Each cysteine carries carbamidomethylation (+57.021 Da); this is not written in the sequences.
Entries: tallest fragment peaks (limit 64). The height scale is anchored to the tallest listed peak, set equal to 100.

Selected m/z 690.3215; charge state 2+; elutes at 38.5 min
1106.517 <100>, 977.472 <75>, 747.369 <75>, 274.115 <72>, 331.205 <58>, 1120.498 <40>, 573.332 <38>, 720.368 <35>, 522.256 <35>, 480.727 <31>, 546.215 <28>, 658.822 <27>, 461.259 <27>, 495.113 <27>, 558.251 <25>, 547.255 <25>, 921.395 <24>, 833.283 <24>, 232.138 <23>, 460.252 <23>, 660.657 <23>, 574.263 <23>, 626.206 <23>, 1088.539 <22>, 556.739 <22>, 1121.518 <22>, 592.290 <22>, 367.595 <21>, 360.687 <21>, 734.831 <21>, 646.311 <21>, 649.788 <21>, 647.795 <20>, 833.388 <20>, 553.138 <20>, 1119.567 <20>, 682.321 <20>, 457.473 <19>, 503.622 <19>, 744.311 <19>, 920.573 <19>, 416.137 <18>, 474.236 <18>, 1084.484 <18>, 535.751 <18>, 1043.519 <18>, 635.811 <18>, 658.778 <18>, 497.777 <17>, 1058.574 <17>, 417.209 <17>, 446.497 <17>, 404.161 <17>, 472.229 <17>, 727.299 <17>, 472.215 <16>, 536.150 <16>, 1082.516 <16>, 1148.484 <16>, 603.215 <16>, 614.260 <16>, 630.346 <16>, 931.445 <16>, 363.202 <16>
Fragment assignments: [(232.138, "y2"), (331.205, "y3"), (460.252, "y4"), (573.332, "y5"), (720.368, "y6"), (360.687, "y6++"), (977.472, "y8"), (1106.517, "y9"), (274.115, "b2"), (1148.484, "b9"), (480.727, "y8-NH3++"), (1084.484, "b9-CH4SO"), (1120.498, "a9")]
Candidate: SWEEQM[Oxidation]IEVGR - 0.99
Formula: C58H90N16O21S | Calculated monoisotopic mass: 1378.6187 Da | Mass error: +7.0 ppm | Share of listed intensity explained: 34% | Order taken from the database: S1-W2, E4-Q5, G10-R11

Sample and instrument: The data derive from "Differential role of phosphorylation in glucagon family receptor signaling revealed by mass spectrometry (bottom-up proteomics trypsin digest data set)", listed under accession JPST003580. Species: Homo sapiens. FreeStyle 293-F lysates; anti-FLAG (or streptavidin) enrichment on AssayMap Bravo; reduction, alkylation, trypsin/Lys-C digest; nanoElute C18 80 min gradient on timsTOF Pro, DDA-PASEF and DIA-PASEF; Mascot search and Skyline quantification. Sample details: strain: FreeStyle 293-F; material: cells; treatment: biotinylated GCGR antagonist; dose: 1 µM; time: 10 min. Protein cleavage by trypsin.